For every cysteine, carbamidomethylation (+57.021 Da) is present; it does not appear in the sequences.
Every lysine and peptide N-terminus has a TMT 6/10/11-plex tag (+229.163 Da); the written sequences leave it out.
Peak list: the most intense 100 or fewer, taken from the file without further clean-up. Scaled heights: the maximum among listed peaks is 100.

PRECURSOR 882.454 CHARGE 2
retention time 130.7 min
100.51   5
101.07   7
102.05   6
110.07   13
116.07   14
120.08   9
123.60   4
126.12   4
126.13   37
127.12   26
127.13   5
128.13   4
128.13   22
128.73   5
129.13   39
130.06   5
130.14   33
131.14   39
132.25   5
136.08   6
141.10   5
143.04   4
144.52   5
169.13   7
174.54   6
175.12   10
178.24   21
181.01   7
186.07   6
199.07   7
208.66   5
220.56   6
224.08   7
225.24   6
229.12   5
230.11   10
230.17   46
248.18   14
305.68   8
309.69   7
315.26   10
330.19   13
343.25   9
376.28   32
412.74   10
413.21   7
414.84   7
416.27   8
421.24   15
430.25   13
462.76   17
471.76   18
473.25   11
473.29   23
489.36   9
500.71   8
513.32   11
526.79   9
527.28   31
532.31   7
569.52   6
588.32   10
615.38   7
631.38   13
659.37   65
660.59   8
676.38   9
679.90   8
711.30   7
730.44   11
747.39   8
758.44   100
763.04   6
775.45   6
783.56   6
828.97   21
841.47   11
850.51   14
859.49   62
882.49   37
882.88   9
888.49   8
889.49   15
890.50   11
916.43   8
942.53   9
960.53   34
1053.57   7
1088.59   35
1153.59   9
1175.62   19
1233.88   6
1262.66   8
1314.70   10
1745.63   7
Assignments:
116.07	y1
416.27	b2
473.29	b3
659.37	b4
758.44	b5
859.49	b6
960.53	b7
1088.59	b8
1175.62	b9
1262.66	b10
841.47	b6-18
942.53	b7-18
631.38	a4
730.44	a5
101.07	immonium Q
102.05	immonium E
230.17	cleaved tag
126.12	reporter
126.13	reporter
127.12	reporter
127.13	reporter
128.13	reporter
128.13	reporter
129.13	reporter
130.14	reporter
131.14	reporter
Peptide: SVGWVTTQSSESGIP
Reliability: very high, 99%
Competing matches: none close
Chemical formula: C74[13C]4H123N18[15N]O27
Calculated monoisotopic mass: 1762.8940 Da
Matched intensity: 50%
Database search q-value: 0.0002
Source protein: glycerol kinase (GK, A0ABI7YRQ5)
Residues: 558-572
Neutral mass: 1762.893 Da
Stretches of unproven order: S1-V2, E11-I14

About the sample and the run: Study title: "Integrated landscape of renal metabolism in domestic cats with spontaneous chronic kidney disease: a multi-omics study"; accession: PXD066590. The sample derives from Felis catus. Tissue bead-beaten in RIPA, spiked with beta-lactoglobulin, reduced, alkylated, acetone precipitated, trypsin/Lys-C digested, TMT 6-plex labelled, pooled, RP and SCX cleaned; nanoLC-MS/MS on Orbitrap Fusion Lumos, three injections per TMT set. Proteolysis: trypsin. Analysis was carried out on Orbitrap Fusion Lumos.